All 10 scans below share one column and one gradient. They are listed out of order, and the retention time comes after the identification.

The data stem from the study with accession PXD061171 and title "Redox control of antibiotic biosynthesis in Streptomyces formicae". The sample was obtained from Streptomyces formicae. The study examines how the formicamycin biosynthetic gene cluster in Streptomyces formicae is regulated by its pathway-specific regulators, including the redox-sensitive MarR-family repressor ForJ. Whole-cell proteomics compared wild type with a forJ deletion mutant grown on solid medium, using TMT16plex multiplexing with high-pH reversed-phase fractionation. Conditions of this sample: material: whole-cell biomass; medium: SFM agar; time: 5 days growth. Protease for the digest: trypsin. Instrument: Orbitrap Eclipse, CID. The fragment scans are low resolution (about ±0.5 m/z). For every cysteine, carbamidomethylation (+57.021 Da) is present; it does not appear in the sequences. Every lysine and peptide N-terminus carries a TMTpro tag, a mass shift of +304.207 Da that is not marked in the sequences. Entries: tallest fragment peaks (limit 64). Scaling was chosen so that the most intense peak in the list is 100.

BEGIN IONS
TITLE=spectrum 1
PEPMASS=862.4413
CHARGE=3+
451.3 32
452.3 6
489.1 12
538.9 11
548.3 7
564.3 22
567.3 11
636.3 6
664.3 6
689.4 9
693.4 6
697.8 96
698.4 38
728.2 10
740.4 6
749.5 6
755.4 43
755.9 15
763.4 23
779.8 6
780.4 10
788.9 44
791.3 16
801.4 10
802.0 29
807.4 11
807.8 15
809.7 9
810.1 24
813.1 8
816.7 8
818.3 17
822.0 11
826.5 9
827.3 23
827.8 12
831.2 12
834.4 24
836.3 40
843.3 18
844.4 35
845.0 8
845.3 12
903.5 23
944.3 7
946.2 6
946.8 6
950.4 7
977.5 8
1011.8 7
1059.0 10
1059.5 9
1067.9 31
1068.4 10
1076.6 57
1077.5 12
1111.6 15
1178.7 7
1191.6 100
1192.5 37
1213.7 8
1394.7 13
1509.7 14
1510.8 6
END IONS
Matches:
- FDPVDVVDPGEDDTSELK	confident
Peak labels:
mz,ion
451.3,y1
538.9,b7 2+
564.3,y2
567.3,b2
693.4,y3
697.8,y10 2+
755.4,y11 2+
763.4,b4
780.4,y4
977.5,b6
1068.4,b17 2+
1076.6,b7
1077.5,b7 isotope
1111.6,y7
1191.6,b8
1192.5,b8 isotope
1394.7,y10
1509.7,y11
1510.8,y11 isotope
RT (min): 85.2

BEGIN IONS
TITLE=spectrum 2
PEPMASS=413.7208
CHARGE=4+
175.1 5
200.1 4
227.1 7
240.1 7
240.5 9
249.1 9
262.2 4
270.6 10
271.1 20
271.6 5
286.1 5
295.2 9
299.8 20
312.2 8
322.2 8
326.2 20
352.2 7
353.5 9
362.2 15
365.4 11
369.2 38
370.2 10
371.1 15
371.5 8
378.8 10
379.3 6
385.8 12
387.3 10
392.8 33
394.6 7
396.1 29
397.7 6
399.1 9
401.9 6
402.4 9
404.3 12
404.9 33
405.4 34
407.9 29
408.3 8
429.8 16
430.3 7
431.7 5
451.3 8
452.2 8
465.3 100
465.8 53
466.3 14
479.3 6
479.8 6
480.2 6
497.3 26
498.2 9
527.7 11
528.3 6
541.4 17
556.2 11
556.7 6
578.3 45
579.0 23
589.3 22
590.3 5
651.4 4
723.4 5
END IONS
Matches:
- VHGPYAPEQGHR	confident
Peak labels:
mz,ion
175.1,y1
271.1,b2 2+
295.2,y2-NH3
299.8,b3 2+
312.2,y2
362.2,y6 2+
369.2,y3
370.2,y3 isotope
397.7,y7 2+
404.3,b1
429.8,b5 2+
465.3,b6 2+
480.2,y4-NH3
497.3,y4
498.2,y4 isotope
527.7,y9 2+
541.4,b2
556.2,y10 2+
578.3,b8 2+
723.4,y6
RT (min): 37.7

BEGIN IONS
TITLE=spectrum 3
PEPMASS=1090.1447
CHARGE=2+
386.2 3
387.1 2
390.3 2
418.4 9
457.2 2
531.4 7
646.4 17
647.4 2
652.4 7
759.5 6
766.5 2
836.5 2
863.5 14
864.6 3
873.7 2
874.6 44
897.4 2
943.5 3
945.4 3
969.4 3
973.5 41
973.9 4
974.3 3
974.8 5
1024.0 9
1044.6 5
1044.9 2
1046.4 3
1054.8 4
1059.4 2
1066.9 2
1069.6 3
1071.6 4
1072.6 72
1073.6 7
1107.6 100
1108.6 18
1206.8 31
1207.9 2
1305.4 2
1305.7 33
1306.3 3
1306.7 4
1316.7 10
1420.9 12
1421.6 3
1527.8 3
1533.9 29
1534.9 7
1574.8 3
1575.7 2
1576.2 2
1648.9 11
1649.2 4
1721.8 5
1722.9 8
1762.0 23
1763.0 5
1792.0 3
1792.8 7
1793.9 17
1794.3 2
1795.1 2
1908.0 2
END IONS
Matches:
- ILDLDVVPFPNPIGLPR	confident
Peak labels:
mz,ion
390.3,a1
418.4,b1
531.4,b2
646.4,b3
647.4,b3 isotope
652.4,y6
759.5,b4
766.5,y7
863.5,y8
864.6,y8 isotope
874.6,b5
973.5,b6
1044.6,a7
1054.8,b7-H2O
1072.6,b7
1073.6,b7 isotope
1107.6,y10
1108.6,y10 isotope
1206.8,y11
1207.9,y11 isotope
1305.7,y12
1316.7,b9
1420.9,y13
1527.8,b11
1533.9,y14
1534.9,y14 isotope
1648.9,y15
1762.0,y16
1763.0,y16 isotope
1795.1,b14
1908.0,b15
RT (min): 108.7

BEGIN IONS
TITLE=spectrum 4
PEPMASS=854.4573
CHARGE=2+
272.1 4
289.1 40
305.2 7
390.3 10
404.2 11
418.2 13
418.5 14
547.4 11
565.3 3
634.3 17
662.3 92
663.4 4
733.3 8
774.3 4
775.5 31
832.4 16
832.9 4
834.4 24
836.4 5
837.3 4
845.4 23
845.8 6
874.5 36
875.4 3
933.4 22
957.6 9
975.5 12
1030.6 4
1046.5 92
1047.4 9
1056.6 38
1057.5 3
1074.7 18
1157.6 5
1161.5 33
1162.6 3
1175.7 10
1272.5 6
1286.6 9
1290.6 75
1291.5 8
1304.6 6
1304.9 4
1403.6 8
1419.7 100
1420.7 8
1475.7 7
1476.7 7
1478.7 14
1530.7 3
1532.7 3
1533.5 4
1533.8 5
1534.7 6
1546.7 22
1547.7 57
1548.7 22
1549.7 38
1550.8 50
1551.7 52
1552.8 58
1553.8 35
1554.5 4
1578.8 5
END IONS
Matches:
- IEDIVTVTEDGGR	confident
Peak labels:
mz,ion
272.1,y3-NH3
289.1,y3
390.3,a1
404.2,y4
418.2,b1
547.4,b2
634.3,y6
662.3,b3
663.4,b3 isotope
733.3,y7
775.5,b4
834.4,y8
845.4,precursor-H2O 2+
874.5,b5
875.4,b5 isotope
933.4,y9
957.6,b6-H2O
975.5,b6
1046.5,y10
1047.4,y10 isotope
1056.6,b7-H2O
1057.5,b7-H2O isotope
1074.7,b7
1157.6,b8-H2O
1161.5,y11
1162.6,y11 isotope
1175.7,b8
1272.5,y12-H2O
1286.6,b9-H2O
1290.6,y12
1291.5,y12 isotope
1304.6,b9
1419.7,b10
1420.7,b10 isotope
1533.8,b12
RT (min): 78.2

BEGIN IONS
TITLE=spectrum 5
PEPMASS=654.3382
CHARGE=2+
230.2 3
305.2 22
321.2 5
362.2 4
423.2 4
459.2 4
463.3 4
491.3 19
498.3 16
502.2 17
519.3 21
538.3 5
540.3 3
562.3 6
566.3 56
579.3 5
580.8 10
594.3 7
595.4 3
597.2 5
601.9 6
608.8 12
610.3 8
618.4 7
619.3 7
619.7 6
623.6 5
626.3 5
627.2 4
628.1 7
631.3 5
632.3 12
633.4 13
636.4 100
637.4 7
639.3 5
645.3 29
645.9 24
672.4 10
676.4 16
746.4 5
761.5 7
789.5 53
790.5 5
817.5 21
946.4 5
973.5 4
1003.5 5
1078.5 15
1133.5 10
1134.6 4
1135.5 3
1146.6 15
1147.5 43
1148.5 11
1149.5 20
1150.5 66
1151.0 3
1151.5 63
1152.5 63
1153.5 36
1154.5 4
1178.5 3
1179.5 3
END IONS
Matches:
- GEANLPSCR	confident
Peak labels:
mz,ion
362.2,b1
463.3,a2
491.3,b2
502.2,y4-NH3
519.3,y4
562.3,b3
632.3,y5
645.3,precursor-H2O 2+
676.4,b4
746.4,y6
761.5,a5
789.5,b5
790.5,b5 isotope
817.5,y7
946.4,y8
973.5,b7
1133.5,b8
1134.6,b8 isotope
RT (min): 41.7

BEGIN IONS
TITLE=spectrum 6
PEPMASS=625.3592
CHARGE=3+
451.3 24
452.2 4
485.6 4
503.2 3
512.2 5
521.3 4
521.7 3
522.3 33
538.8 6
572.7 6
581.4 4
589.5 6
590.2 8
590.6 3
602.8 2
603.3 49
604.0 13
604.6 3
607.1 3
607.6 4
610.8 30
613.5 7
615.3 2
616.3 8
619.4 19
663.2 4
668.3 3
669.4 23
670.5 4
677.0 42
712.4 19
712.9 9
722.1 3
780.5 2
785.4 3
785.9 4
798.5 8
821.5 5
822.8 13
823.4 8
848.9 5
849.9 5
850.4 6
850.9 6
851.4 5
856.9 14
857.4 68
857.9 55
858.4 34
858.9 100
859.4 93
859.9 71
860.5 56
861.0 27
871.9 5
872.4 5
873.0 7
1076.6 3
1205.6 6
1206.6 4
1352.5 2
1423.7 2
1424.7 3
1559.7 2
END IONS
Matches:
- TRPTGSTAEFAK	confident
Peak labels:
mz,ion
451.3,y1
452.2,y1 isotope
503.2,b7 2+
522.3,y2
538.8,b8 2+
603.3,b9 2+
619.4,precursor-H2O 3+
669.4,y3
670.5,y3 isotope
677.0,b10 2+
712.4,b11 2+
780.5,y4-H2O
798.5,y4
1076.6,b8
1205.6,b9
1206.6,b9 isotope
1352.5,b10
1423.7,b11
RT (min): 49.0

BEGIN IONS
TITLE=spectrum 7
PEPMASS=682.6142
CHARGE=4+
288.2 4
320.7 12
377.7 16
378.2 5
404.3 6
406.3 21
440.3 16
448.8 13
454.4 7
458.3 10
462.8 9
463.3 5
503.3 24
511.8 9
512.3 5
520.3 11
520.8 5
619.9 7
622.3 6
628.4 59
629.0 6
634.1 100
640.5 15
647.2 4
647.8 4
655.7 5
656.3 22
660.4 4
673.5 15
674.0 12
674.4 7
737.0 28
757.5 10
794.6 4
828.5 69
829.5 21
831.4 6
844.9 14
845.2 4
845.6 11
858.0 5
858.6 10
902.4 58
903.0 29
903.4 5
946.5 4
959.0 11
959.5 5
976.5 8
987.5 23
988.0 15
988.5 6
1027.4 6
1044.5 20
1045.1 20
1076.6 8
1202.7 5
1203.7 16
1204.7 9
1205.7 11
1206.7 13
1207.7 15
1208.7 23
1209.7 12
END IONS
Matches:
- VVHNGIDTDLYRPDPGTDVLAR	confident
Peak labels:
mz,ion
320.7,b3 2+
377.7,b4 2+
404.3,b1
406.3,b5 2+
440.3,y4-H2O
458.3,y4
462.8,b6 2+
503.3,b2
520.3,b7 2+
628.4,b9 2+
634.1,b14 3+
640.5,b3
656.3,y6-H2O
737.0,y13 2+
757.5,b11-H2O 2+ or b18 3+
828.5,y8
829.5,y8 isotope
844.9,y15 2+ or b12 2+
902.4,y16 2+
959.0,y17 2+
987.5,y18 2+
1027.4,b16 2+
1044.5,y19 2+
RT (min): 67.5

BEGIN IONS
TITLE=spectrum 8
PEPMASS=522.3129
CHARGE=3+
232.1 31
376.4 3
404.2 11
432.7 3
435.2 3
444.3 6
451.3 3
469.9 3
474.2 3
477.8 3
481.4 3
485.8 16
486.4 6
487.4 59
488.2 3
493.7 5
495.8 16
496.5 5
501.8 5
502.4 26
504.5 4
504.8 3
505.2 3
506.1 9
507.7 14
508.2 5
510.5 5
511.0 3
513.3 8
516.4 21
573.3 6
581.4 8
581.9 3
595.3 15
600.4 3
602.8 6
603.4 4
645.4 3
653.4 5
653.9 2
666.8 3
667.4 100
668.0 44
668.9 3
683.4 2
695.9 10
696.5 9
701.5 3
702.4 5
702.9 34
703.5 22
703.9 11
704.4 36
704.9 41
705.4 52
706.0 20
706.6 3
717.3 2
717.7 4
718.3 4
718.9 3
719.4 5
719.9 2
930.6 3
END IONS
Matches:
- VPVTLRPHEGR	confident
Peak labels:
mz,ion
232.1,y2
404.2,b1
485.8,b6 2+
516.4,precursor-H2O 3+
581.4,y10 2+
595.3,y5
600.4,b3
602.8,b8 2+
667.4,b9 2+
683.4,b4-H2O
695.9,b10 2+
701.5,b4
RT (min): 50.0

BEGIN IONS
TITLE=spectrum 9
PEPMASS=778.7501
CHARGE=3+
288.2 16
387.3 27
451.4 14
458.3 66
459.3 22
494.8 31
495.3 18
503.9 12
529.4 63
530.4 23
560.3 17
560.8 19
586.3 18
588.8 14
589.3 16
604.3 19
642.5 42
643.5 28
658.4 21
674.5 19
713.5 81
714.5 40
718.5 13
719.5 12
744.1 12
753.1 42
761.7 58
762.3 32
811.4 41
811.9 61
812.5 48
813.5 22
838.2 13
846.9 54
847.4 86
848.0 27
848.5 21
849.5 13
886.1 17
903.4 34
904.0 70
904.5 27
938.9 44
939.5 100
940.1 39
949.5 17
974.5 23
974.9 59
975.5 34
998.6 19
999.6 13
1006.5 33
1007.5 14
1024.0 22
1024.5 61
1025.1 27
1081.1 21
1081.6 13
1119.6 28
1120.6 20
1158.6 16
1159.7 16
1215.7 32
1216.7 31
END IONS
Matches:
- EVADETGLGCDAVALAAVLR	confident
Peak labels:
mz,ion
288.2,y2
387.3,y3
458.3,y4
459.3,y4 isotope
529.4,y5
530.4,y5 isotope
586.3,b3-H2O
604.3,b3
642.5,y6
713.5,y7
714.5,y7 isotope
744.1,y15 2+
753.1,b12-H2O 2+
762.3,b12 2+
811.4,b13 2+
812.5,y8
813.5,y8 isotope
846.9,b14 2+
903.4,b15 2+
938.9,b16 2+
949.5,b6
974.9,b17 2+
998.6,y10
999.6,y10 isotope
1006.5,b7
1007.5,b7 isotope
1024.0,b18 2+
1119.6,b8
1120.6,b8 isotope
1158.6,y11 or b9-H2O
1215.7,y12
1216.7,y12 isotope
RT (min): 96.7

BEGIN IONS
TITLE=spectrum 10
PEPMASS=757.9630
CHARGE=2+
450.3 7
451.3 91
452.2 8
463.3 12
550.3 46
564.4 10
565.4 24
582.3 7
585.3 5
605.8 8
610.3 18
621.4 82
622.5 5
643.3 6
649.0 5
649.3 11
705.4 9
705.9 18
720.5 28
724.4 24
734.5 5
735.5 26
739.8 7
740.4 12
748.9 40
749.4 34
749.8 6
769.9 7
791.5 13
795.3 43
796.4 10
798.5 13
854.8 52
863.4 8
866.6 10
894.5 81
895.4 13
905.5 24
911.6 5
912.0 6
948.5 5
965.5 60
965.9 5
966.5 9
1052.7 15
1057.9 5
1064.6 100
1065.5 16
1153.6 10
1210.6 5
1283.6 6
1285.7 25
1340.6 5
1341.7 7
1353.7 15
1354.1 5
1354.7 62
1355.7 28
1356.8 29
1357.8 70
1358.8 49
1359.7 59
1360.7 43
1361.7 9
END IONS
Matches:
- GTFNAVAVK	confident
Peak labels:
mz,ion
451.3,y1
452.2,y1 isotope
463.3,b2
550.3,y2
582.3,a3
610.3,b3
621.4,y3
622.5,y3 isotope
720.5,y4
724.4,b4
748.9,precursor-H2O 2+
791.5,y5
795.3,b5
796.4,b5 isotope
894.5,b6
895.4,b6 isotope
905.5,y6
948.5,b7-NH3
965.5,b7
1052.7,y7
1064.6,b8
1065.5,b8 isotope
1153.6,y8
RT (min): 64.5